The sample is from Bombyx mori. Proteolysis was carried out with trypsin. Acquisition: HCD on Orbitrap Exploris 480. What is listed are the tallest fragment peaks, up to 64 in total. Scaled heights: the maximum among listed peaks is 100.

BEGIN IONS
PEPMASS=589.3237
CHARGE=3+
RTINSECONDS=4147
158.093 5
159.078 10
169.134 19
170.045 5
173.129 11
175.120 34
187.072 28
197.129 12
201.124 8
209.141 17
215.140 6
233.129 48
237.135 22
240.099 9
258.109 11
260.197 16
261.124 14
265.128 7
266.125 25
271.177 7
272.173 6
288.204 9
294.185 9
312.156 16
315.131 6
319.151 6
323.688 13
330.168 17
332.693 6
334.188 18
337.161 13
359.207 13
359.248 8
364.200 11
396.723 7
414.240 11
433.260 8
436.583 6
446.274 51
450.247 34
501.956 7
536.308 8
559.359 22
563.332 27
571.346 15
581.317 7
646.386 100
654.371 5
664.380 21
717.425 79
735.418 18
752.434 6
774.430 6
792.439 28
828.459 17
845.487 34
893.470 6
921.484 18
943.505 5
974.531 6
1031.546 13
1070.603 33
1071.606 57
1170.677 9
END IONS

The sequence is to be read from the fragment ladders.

Charge 3+ and m/z 589.3237 put the neutral mass of the precursor at 1764.949 Da.

Stepping through the y ions from the C-terminus, beginning from water plus a proton (19.018):
y1 175.120: +156.102 = R
y2 288.204: +113.084 = L/I
y4 446.274: +158.070 = a gap that fits A + S, or G + T (order open)
y5 559.359: +113.085 = L/I
y6 646.386: +87.027 = S
y7 717.425: +71.039 = A
y8 845.487: +128.062 = Q
y9 974.531: +129.044 = E
y10 1031.546: +57.015 = G
Remainder from the last y ion to MH+: 734.41 = a stretch that the mass alone does not identify

In the b series, reading runs from the N-terminus and begins at a proton (1.007):
b2 266.125: +265.118 = a gap that fits H + Q (order open)
b3 337.161: +71.036 = A
b4 450.247: +113.086 = L/I
b5 563.332: +113.085 = L/I
b6 664.380: +101.048 = T
b7 735.418: +71.038 = A
b8 792.439: +57.021 = G
b9 921.484: +129.045 = E

These singly charged ions give only part of the sequence: <265.118>ALLTAGEQASL<158.070>LR. L = Leu or Ile.

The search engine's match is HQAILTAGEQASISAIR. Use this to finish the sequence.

265.118 Da is HQ, whose residues add up to 265.117.
158.070 Da is SA, whose residues add up to 158.069.
The whole peptide comes to 1764.948 Da, against 1764.949 measured.

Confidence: confident, 99%
Peak annotations: 646.386 -> y6 | 717.425 -> y7 | 446.274 -> y4 | 175.120 -> y1 | 845.487 -> y8 | 450.247 -> b4 | 187.072 -> int(GE) | 792.439 -> b8 | 563.332 -> b5 | 266.125 -> b2 | 559.359 -> y5 | 664.380 -> b6 | 921.484 -> b9 | 735.418 -> b7 | 828.459 -> y8-NH3 | 337.161 -> b3 | 1031.546 -> y10 | 323.688 -> b6-H2O(2+) | 359.207 -> b7-H2O(2+) | 197.129 -> int(LT-H2O) | 414.240 -> y8-H2O(2+) | 258.109 -> int(EQ) | 173.129 -> int(SI-CO) | 159.078 -> int(AS) | 240.099 -> int(EQ-H2O) | 288.204 -> y2 | 201.124 -> int(SI) | 271.177 -> y2-NH3 | 396.723 -> b8(2+) | 215.140 -> int(LT) | 332.693 -> b6(2+) | 974.531 -> y9 | 315.131 -> int(GEQ) | 319.151 -> b3-H2O | 774.430 -> b8-H2O | 158.093 -> y1-NH3